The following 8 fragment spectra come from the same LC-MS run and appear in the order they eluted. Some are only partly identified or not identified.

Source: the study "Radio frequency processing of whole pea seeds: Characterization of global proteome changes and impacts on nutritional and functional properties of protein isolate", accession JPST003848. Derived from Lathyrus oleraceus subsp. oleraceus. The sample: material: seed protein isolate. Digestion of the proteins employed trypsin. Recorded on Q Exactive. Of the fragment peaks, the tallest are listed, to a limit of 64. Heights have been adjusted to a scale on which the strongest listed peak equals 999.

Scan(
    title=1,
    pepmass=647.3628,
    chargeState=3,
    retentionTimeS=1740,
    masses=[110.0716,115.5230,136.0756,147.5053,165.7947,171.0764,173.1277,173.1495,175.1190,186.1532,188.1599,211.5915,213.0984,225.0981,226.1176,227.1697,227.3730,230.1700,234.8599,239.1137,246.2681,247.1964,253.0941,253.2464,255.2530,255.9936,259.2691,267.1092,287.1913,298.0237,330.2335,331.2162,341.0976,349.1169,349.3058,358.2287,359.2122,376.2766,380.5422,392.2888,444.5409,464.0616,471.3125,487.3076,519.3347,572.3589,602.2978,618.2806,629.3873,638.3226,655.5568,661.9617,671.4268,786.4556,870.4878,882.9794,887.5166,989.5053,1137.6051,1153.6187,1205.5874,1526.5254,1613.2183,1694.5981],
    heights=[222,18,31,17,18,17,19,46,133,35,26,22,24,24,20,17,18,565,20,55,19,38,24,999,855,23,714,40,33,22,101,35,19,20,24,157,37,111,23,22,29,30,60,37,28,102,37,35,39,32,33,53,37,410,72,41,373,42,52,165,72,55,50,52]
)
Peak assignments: 175.1190 y1 | 331.2162 y3++ | 887.5166 y5 | 1153.6187 y7 | 358.2287 b1 | 471.3125 b2 | 572.3589 b3 | 671.4268 b4 | 786.4556 b5 | 882.9794 b11++ | 870.4878 y5-NH3 | 330.2335 a1 | 110.0716 imm H | 230.1700 intact tag
Top candidate: [TMT6plex]-QLTVDHEPEK[TMT6plex]ER via the M+1 peak, probability 99%
Elemental formula: C78[13C]8H141N21[15N]2O27
Theoretical neutral mass: 1938.0576 Da
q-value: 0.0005
Neutral mass: 1939.067 Da (M+1 peak)

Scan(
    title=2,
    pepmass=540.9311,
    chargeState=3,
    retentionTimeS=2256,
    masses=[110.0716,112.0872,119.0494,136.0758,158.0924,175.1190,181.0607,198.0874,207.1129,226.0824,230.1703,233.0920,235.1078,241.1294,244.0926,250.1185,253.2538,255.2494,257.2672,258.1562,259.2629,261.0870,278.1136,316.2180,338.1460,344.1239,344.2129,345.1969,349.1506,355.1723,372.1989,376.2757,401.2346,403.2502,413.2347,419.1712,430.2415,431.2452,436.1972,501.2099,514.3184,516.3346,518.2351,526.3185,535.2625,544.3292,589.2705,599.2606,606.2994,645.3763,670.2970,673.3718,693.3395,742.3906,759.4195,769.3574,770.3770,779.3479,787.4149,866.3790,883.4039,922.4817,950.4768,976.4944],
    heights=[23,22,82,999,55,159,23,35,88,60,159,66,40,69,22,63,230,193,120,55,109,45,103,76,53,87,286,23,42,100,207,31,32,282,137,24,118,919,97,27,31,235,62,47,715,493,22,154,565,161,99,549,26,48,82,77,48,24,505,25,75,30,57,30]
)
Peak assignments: 175.1190 y1 | 436.1972 y3 | 599.2606 y4 | 670.2970 y5 | 344.2129 b1 | 431.2452 b2 | 544.3292 b3 | 673.3718 b4 | 787.4149 b5 | 950.4768 b6 | 158.0924 y1-NH3 | 258.1562 y2-CH4SO | 372.1989 y3-CH4SO | 419.1712 y3-NH3 | 535.2625 y4-CH4SO | 606.2994 y5-CH4SO | 769.3574 y6-CH4SO | 883.4039 y7-CH4SO | 413.2347 b2-H2O | 526.3185 b3-H2O | 316.2180 a1 | 403.2502 a2 | 516.3346 a3 | 645.3763 a4 | 759.4195 a5 | 922.4817 a6 | 207.1129 int(YA-CO) | 226.0824 int(EN-H2O) | 235.1078 int(YA) | 244.0926 int(EN) | 250.1185 int(NY-CO) | 278.1136 int(NY) | 349.1506 int(NYA) | 112.0872 imm R-NH3 | 136.0758 imm Y | 230.1703 intact tag
Top candidate: [TMT6plex]-NSLENYAYNM[Oxidation]R via the M+1 peak, probability 99%
Elemental formula: C66[13C]4H107N18[15N]O23S
Theoretical neutral mass: 1618.7612 Da
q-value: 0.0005
Neutral mass: 1619.771 Da (M+1 peak)

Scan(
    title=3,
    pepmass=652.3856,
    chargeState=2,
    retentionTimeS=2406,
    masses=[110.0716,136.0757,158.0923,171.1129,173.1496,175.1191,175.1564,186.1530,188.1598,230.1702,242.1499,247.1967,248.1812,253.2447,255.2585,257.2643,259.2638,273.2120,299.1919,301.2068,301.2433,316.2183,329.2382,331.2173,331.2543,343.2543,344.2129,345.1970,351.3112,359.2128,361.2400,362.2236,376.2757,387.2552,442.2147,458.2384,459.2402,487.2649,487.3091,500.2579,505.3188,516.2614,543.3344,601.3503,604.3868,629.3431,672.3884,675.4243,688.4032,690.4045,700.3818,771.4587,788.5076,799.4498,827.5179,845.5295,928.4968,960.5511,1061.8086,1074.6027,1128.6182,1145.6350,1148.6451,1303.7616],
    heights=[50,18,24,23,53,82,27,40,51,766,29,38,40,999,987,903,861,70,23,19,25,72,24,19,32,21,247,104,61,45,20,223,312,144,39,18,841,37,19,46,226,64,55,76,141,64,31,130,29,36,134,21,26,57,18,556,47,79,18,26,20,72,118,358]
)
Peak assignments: 376.2757 y1 | 505.3188 y2 | 604.3868 y3 | 675.4243 y4 | 788.5076 y5 | 845.5295 y6 | 960.5511 y7 | 344.2129 b1 | 459.2402 b2 | 516.2614 b3 | 629.3431 b4 | 700.3818 b5 | 799.4498 b6 | 928.4968 b7 | 487.3091 y2-H2O | 827.5179 y6-H2O | 442.2147 b2-NH3 | 316.2183 a1 | 601.3503 a4 | 672.3884 a5 | 771.4587 a6 | 1303.7616 prec | 242.1499 int(GLA) | 230.1702 intact tag
Top candidate: [TMT6plex]-NN[Deamidated]GLAVEK[TMT6plex], probability 99%
Elemental formula: C51[13C]8H100N12[15N]2O18
Theoretical neutral mass: 1302.7549 Da
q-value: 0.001
Neutral mass: 1302.757 Da

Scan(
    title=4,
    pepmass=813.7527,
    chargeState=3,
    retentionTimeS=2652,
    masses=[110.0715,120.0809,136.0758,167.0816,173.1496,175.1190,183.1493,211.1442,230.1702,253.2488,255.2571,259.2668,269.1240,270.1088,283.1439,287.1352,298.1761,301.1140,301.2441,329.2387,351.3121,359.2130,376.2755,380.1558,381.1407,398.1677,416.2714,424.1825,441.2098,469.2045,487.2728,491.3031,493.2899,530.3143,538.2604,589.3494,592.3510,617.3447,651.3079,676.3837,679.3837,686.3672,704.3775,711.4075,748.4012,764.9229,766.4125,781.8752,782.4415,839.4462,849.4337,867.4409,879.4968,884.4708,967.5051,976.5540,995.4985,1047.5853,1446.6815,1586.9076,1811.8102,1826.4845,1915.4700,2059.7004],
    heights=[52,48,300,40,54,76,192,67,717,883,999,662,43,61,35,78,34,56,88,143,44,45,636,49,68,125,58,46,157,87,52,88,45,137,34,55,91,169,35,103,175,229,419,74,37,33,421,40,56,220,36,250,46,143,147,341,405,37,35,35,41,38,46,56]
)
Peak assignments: 376.2755 y1 | 491.3031 y2 | 592.3510 y3 | 679.3837 y4 | 766.4125 y5 | 879.4968 y6 | 976.5540 y7 | 1047.5853 y8 | 329.2387 b1 | 416.2714 b2 | 530.3143 b3 | 617.3447 b4 | 704.3775 b5 | 867.4409 b6 | 995.4985 b7 | 748.4012 y5-H2O | 686.3672 b5-H2O | 849.4337 b6-H2O | 1446.6815 b12-NH3 | 301.2441 a1 | 589.3494 a4 | 676.3837 a5 | 839.4462 a6 | 967.5051 a7 | 183.1493 int(PI-CO) | 211.1442 int(PI) | 270.1088 int(PN[Deamidated]G) | 298.1761 int(PIS) | 301.1140 int(N[Deamidated]GQ) | 398.1677 int(QPN[Deamidated]G) | 469.2045 int(PN[Deamidated]GQA) | 136.0758 imm Y | 230.1702 intact tag
Top candidate: [TMT6plex]-VSNSSYQPN[Deamidated]GQAPISSTDK[TMT6plex], probability 85%
Elemental formula: C98[13C]8H169N25[15N]2O38
Theoretical neutral mass: 2438.2331 Da
Neutral mass: 2438.236 Da

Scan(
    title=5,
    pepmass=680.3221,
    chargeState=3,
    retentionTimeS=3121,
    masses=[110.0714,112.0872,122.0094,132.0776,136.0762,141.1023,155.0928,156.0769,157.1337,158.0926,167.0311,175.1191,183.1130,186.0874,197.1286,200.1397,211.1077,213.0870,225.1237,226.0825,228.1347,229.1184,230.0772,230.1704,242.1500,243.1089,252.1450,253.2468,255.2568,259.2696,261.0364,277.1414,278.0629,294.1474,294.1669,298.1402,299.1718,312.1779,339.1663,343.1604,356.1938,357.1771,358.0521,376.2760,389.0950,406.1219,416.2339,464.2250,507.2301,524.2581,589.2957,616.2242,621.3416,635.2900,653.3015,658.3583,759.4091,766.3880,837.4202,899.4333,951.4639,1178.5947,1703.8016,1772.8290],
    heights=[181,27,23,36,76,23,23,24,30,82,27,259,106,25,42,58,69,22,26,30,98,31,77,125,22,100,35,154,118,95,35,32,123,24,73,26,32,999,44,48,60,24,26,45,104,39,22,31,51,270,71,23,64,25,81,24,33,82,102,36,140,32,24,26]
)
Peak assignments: 175.1191 y1 | 312.1779 y2 | 524.2581 y4 | 653.3015 y5 | 766.3880 y6 | 837.4202 y7 | 951.4639 y8 | 1178.5947 y10 | 228.1347 b2 | 356.1938 b3 | 158.0926 y1-NH3 | 294.1669 y2-H2O | 507.2301 y4-NH3 | 635.2900 y5-H2O | 211.1077 b2-NH3 | 339.1663 b3-NH3 | 616.2242 b5-NH3 | 200.1397 a2 | 186.0874 int(NA) | 213.0870 int(PD) | 229.1184 int(LD) | 230.0772 int(DN) | 242.1500 int(QL) | 243.1089 int(NQ) | 278.0629 int(QC[+45.9877]) | 299.1718 int(INA) | 343.1604 int(LDN) | 357.1771 int(QLD) | 406.1219 int(QC[+45.9877]Q) | 110.0714 imm H | 112.0872 imm R-NH3
Top candidate: LNQC[+45.9877]QLDNINALEPDHR, probability 90%
Neutral mass: 2037.944 Da

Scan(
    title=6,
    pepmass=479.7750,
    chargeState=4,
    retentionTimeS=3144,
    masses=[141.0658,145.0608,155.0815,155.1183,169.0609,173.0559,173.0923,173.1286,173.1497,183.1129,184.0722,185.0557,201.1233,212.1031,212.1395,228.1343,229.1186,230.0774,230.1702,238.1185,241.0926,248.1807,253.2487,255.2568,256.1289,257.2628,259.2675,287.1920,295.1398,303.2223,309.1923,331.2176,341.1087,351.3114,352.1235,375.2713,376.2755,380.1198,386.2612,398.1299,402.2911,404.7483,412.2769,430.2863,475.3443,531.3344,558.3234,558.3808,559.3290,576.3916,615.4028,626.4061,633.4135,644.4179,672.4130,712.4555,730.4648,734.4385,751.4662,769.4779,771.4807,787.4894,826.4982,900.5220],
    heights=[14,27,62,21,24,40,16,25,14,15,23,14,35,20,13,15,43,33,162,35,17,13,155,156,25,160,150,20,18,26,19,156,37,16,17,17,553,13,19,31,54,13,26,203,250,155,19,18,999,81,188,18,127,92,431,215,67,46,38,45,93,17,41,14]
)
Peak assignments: 376.2755 y1 | 475.3443 y2 | 576.3916 y3 | 633.4135 y4 | 730.4648 y5 | 787.4894 y6 | 331.2176 b1 | 430.2863 b2 | 559.3290 b3 | 672.4130 b4 | 771.4807 b5 | 900.5220 b6 | 558.3808 y3-H2O | 615.4028 y4-H2O | 712.4555 y5-H2O | 769.4779 y6-H2O | 826.4982 y7-H2O | 412.2769 b2-H2O | 303.2223 a1 | 402.2911 a2 | 531.3344 a3 | 644.4179 a4 | 145.0608 int(GN[Deamidated]-CO) | 155.0815 int(GP) | 173.0559 int(GN[Deamidated]) | 173.1286 int(TV-CO) | 183.1129 int(TV-H2O) | 201.1233 int(TV) | 212.1031 int(GGP) | 229.1186 int(VE) | 230.0774 int(GN[Deamidated]G) | 238.1185 int(PGT-H2O) | 256.1289 int(PGT) | 230.1702 intact tag
Top candidate: [TMT6plex]-TVEIVEGN[Deamidated]GGPGTVK[TMT6plex], probability 90%
Elemental formula: C78[13C]8H144N18[15N]2O28
Theoretical neutral mass: 1915.0668 Da
Neutral mass: 1915.071 Da

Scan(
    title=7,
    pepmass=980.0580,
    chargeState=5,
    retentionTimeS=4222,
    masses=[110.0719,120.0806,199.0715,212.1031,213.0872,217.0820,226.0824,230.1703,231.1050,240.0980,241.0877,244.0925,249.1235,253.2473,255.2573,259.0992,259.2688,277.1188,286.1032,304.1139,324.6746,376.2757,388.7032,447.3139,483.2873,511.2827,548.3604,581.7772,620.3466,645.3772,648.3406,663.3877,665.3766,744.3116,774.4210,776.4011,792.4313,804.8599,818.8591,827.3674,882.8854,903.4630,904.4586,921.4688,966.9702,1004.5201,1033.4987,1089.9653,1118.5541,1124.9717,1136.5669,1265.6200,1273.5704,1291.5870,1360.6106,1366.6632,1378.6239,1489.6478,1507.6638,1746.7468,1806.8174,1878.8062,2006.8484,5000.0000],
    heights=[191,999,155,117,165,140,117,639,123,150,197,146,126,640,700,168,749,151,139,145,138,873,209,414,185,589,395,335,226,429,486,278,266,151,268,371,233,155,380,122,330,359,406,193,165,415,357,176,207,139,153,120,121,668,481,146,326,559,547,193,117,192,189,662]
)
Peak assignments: no assignments
Top candidate: none found
Neutral mass: 4895.254 Da

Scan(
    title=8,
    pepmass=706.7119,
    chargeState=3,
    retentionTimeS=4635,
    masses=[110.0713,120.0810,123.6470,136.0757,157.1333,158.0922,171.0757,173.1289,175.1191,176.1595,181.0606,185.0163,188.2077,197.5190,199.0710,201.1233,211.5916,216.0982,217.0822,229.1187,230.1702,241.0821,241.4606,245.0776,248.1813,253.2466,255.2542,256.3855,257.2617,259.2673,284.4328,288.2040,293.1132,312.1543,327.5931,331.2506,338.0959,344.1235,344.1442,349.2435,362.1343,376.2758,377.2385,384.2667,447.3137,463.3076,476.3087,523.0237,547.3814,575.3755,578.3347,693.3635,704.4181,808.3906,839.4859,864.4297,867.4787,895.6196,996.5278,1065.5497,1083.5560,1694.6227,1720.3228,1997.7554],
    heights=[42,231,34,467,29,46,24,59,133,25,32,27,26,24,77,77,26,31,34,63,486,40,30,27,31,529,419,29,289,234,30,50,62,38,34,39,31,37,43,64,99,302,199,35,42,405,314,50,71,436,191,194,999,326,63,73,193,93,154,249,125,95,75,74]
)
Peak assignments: 376.2758 y1 | 463.3076 y2 | 578.3347 y3 | 693.3635 y4 | 808.3906 y5 | 377.2385 b1 | 476.3087 b2 | 575.3755 b3 | 704.4181 b4 | 867.4787 b5 | 996.5278 b6 | 1083.5560 b7 | 1065.5497 b7-H2O | 349.2435 a1 | 547.3814 a3 | 839.4859 a5 | 173.1289 int(SL-CO) | 199.0710 int(ES-H2O) | 201.1233 int(SL) | 217.0822 int(ES) | 229.1187 int(VE) | 293.1132 int(EY) | 344.1442 int(LDD) | 120.0810 imm F | 136.0757 imm Y | 230.1702 intact tag
Top candidate: [TMT6plex]-FVVEYESLLDDDSK[TMT6plex] via the M+1 peak, probability 99%
Elemental formula: C90[13C]8H151N17[15N]2O32
Theoretical neutral mass: 2116.0982 Da
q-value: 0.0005
Neutral mass: 2117.114 Da (M+1 peak)